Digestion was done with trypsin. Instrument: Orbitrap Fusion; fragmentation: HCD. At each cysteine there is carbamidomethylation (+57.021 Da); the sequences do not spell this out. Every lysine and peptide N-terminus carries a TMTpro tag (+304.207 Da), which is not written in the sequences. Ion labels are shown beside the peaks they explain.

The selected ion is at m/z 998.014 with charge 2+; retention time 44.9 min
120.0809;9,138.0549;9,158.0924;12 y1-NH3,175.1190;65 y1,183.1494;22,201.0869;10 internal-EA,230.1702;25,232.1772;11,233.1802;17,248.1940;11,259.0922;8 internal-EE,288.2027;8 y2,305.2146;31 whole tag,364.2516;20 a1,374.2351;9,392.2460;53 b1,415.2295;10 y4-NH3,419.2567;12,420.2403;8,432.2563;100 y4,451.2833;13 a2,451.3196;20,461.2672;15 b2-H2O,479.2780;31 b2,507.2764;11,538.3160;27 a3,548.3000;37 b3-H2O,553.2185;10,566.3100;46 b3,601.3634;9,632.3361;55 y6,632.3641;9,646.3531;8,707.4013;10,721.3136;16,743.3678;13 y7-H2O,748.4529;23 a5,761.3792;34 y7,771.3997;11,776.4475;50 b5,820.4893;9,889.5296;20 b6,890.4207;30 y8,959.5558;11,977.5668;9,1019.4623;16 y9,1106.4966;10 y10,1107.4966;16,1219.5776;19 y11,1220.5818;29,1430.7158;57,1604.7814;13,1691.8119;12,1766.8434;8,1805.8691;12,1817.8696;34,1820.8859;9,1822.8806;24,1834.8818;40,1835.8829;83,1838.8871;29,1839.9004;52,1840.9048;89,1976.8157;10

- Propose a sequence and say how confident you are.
  SSSPILSEEEAEGSLR
Confidence: 0.99

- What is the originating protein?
  Phosphatase and actin regulator 4 (Phactr4, A0A8I6AQY6), residues 141 to 156; the same sequence is also encoded elsewhere (other genes: 1).